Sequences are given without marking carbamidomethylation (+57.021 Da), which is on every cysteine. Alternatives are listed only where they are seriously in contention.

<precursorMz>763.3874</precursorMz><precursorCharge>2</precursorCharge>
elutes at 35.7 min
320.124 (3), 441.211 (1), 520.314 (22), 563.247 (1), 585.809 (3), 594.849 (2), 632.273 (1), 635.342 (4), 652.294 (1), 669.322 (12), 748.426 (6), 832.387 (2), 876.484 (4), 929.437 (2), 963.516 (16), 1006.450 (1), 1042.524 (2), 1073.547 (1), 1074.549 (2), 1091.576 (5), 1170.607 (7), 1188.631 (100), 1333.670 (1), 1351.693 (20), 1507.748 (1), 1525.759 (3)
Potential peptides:
1. SSYPQSQIDPYIK, 50%
2. SSYPQSQLDPYIK, 50%
Leucine and isoleucine cannot be told apart here.
Marked peaks (first sequence): y4 520.314 | y5 635.342 | y6 748.426 | y7 876.484 | y8 963.516 | y9 1091.576 | y10 1188.631 | y11 1351.693 | b5 563.247 | b9 1006.450 | y9-NH3 1074.549 | y10-H2O^2 585.809 | y11-H2O 1333.670 | b3-H2O 320.124 | b6-H2O 632.273 | p 1525.759 | int. PQSQ 441.211 | int. PQSQID 669.322

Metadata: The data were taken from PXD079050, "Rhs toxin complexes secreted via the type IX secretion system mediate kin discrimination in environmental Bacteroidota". This sample is of Chryseobacterium nematophagum origin. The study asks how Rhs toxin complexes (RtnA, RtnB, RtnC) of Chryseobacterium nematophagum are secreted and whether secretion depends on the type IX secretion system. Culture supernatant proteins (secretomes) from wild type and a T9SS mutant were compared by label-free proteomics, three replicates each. Sample conditions: material: culture supernatant (secreted proteins); genotype: wild type; time: overnight culture; extract: TCA precipitation. Proteolytic enzyme: trypsin. The instrument used was timsTOF HT.